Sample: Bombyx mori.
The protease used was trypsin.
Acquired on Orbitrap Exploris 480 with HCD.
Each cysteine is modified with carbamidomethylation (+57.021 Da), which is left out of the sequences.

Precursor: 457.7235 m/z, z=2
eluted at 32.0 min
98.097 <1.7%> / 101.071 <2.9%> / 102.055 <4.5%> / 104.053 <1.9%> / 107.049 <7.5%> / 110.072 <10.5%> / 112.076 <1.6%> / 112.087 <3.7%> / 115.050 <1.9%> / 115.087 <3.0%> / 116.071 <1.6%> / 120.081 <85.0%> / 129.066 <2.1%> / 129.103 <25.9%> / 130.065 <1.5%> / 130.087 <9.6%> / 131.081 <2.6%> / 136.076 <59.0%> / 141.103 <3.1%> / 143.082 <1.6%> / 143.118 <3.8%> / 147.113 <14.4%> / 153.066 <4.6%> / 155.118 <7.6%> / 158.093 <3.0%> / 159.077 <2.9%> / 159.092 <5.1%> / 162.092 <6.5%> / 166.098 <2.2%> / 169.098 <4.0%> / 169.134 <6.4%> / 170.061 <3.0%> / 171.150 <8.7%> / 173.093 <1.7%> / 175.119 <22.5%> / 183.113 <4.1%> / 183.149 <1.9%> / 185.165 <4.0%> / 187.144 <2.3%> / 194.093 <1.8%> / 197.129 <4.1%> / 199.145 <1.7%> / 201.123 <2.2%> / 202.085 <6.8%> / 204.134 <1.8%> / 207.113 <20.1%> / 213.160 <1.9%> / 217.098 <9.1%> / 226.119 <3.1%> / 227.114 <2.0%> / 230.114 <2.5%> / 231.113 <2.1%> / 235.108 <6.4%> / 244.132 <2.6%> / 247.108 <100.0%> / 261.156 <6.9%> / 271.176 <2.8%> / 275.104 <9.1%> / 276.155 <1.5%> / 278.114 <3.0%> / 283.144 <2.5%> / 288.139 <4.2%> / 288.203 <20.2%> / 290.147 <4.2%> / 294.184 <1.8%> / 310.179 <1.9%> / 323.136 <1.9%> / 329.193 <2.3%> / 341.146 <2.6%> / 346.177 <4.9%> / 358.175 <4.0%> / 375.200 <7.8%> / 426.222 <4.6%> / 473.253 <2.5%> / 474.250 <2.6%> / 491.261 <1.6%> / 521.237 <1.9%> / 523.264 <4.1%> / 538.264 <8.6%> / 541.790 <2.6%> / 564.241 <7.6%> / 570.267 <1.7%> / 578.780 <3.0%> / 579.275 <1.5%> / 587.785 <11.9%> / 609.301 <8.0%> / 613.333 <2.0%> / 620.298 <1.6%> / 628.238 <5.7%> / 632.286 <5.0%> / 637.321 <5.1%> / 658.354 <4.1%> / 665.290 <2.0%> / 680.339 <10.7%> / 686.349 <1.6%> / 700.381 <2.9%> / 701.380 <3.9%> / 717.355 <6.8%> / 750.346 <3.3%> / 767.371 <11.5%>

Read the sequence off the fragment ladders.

At charge 2+, a precursor m/z of 457.7235 gives a neutral mass of 913.432 Da.

From the C-terminus, the y series, with water plus one proton (19.018) as its origin:
y1 147.113: +128.095 = K
y2 261.156: +114.043 = N
y3 375.200: +114.044 = N
y4 538.264: +163.064 = Y
y5 609.301: +71.037 = A
y6 680.339: +71.038 = A
y7 767.371: +87.032 = S
From the end of the y ladder to the whole peptide (MH+): 147.07 = F

FSAAYNNK, calculated mass 913.429 Da, is the peptide that was matched.

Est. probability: 0.99
Annotation: imm. F 120.081 | y(1)-H2O 129.103 | y(1)-NH3 130.087 | imm. Y 136.076 | y(1) 147.113 | a(2) 207.113 | b(2)-H2O 217.098 | int(SAA) 230.114 | b(2) 235.108 | y(2)-NH3 244.132 | y(2) 261.156 | y(3)-NH3 358.175 | y(3) 375.200 | y(4)-NH3 521.237 | y(4) 538.264 | y(5) 609.301 | y(6) 680.339 | y(7)-NH3 750.346 | y(7) 767.371